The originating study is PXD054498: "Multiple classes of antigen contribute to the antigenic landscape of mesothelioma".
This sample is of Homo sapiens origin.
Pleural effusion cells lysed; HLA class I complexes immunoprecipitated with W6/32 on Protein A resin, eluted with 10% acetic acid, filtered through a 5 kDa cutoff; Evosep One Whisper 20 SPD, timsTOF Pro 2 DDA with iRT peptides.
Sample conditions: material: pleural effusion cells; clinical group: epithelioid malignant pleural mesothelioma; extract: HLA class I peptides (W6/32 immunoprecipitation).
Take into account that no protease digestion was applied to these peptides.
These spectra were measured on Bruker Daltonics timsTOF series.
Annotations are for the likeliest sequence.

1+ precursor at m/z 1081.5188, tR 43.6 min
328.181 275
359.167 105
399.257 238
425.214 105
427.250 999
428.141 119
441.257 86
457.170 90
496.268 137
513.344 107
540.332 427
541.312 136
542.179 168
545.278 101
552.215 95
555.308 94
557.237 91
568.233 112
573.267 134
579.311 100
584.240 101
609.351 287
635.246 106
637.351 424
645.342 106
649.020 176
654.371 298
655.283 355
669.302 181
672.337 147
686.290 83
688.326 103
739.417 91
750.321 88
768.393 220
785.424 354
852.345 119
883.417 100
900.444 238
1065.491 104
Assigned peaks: b3 328.181, int. INM 359.167, a4 399.257, b4 427.250, y3 428.141, b5 540.332, y4 542.179, b6-17 637.351, b6 654.371, y5 655.283, b7-17 768.393, b7 785.424, y7-17 852.345, b8-17 883.417, b8 900.444
Ranking:
1. IVDVINMDY - 0.99
Mods: none; Molecular formula: C48H76N10O16S; Organism: Homo sapiens; Residues the ladder does not order: I1-D3